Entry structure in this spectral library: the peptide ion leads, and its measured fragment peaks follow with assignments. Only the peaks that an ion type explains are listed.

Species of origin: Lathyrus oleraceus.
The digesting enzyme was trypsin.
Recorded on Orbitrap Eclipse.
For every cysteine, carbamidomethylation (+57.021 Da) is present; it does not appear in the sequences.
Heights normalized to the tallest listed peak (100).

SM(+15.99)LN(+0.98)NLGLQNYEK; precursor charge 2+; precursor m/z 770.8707
129.102, 9% y1-H2O
130.086, 10% y1-NH3
136.075, 16% imm. Y
147.112, 12% y1
171.076, 15% b2-CH4SO
230.077, 6% int. N(+0.98)N
235.075, 100% b2
258.145, 7% y2-H2O
276.155, 9% y2
284.160, 7% b3-CH4SO
343.162, 11% int. LN(+0.98)N
348.159, 22% b3
439.220, 17% y3
553.262, 31% y4
577.231, 8% b5
653.837, 19% y11(2+)
663.311, 7% y5-H2O
664.294, 12% y5-NH3
681.321, 32% y5
690.316, 7% b6
738.872, 20% precursor-CH4SO(2+)
794.405, 17% y6
834.399, 7% y7-NH3
851.426, 98% y7
964.510, 61% y8
1078.552, 31% y9
1176.556, 13% y10-NH3
1193.580, 93% y10
1288.660, 6% y11-H2O
1289.636, 8% y11-NH3
1306.664, 65% y11
Posterior probability: 0.95

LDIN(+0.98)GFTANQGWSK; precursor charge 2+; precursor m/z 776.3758
120.080, 19% imm. F
129.101, 23% y1-H2O
130.086, 7% y1-NH3
147.112, 8% y1
201.123, 29% a2
229.118, 37% b2
234.145, 16% y2
320.123, 6% int. N(+0.98)GF
401.168, 6% int. DIN(+0.98)G
420.225, 7% y3
477.246, 20% y4
588.272, 8% y5-NH3
605.300, 14% y5
662.319, 27% y12(2+)
719.346, 30% y6
790.384, 42% y7
891.432, 60% y8
1038.503, 27% y9
1095.524, 28% y10
1192.541, 12% y11-H2O
1210.549, 100% y11
1323.639, 10% y12
Posterior probability: 0.99

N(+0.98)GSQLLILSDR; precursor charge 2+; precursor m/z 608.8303
86.096, 6% imm. L/I
101.070, 3% imm. Q
145.060, 4% a2
173.055, 6% b2
175.118, 19% y1
198.087, 2% int. SQ-H2O
199.180, 3% int. LL-CO
216.097, 10% int. SQ
227.175, 3% int. LL
242.077, 7% b3-H2O
260.088, 7% b3
273.118, 3% y2-NH3
290.145, 4% y2
329.182, 5% int. SQL
360.151, 5% y3-NH3
370.135, 11% b4-H2O
371.120, 4% b4-NH3
377.178, 24% y3
388.146, 13% b4
470.285, 6% y8-H2O(2+)
473.235, 8% y4-NH3
483.220, 7% b5-H2O
484.204, 12% b5-NH3
490.262, 54% y4
501.230, 17% b5
586.320, 7% y5-NH3
596.300, 6% b6-H2O
597.287, 2% b6-NH3
603.346, 75% y5
614.314, 10% b6
699.400, 3% y6-NH3
716.430, 100% y6
727.396, 4% b7
829.514, 65% y7
940.541, 5% y8-NH3
957.568, 12% y8
1101.621, 3% y10
Posterior probability: 0.99

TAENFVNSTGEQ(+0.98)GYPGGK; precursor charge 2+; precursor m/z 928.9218
120.080, 4% imm. F
145.097, 11% a2
173.091, 8% b2
204.134, 5% y2
226.082, 4% int. EN-H2O
234.123, 4% int. NF-CO
244.092, 5% int. EN
261.156, 9% y3
262.118, 4% int. NF
302.135, 6% b3
315.129, 3% int. AEN
340.198, 6% y4-H2O
358.208, 100% y4
361.187, 4% int. NFV
373.149, 2% int. ENF-H2O
391.161, 5% int. ENF
399.154, 4% b4-NH3
416.180, 8% b4
521.272, 11% y5
535.250, 5% a5
545.237, 6% b5-H2O
546.222, 7% b5-NH3
563.247, 16% b5
578.294, 12% y6
644.304, 5% b6-H2O
645.289, 5% b6-NH3
662.315, 5% b6
707.338, 12% y7
836.378, 3% y8
893.406, 17% y9
994.452, 15% y10
1063.467, 2% y11-H2O
1081.484, 22% y11
1177.519, 6% y12-H2O
1178.503, 7% y12-NH3
1195.528, 50% y12
1276.593, 2% y13-H2O
1277.573, 4% y13-NH3
1294.597, 31% y13
1441.667, 9% y14
1555.713, 4% y15
Posterior probability: 0.98